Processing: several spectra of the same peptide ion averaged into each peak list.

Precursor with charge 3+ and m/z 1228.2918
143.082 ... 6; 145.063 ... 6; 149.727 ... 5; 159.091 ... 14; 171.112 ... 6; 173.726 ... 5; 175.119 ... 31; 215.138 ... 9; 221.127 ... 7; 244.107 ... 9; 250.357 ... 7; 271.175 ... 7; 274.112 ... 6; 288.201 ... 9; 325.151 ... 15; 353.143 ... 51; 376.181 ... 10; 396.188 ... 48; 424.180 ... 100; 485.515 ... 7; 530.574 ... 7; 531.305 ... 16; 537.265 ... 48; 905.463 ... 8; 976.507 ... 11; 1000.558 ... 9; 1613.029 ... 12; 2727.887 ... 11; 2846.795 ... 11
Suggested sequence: E[-18.0106]SGPALVKPTQTLTLTC[+57.0215]TFSGFSLSTAGMSVGWIR, probability 60%; anything else, probability 40%
Peaks accounted for: SG internal (145.063), imm W (159.091), y1 (175.119), TL internal (215.138), GW internal (244.107), y2-NH3 (271.175), y2 (288.201), a4 (325.151), b4 (353.143), a5 (396.188), b5 (424.180), y4 (531.305), b6 (537.265), y8 (905.463), y9 (976.507)

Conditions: Peptides were fragmented with HCD.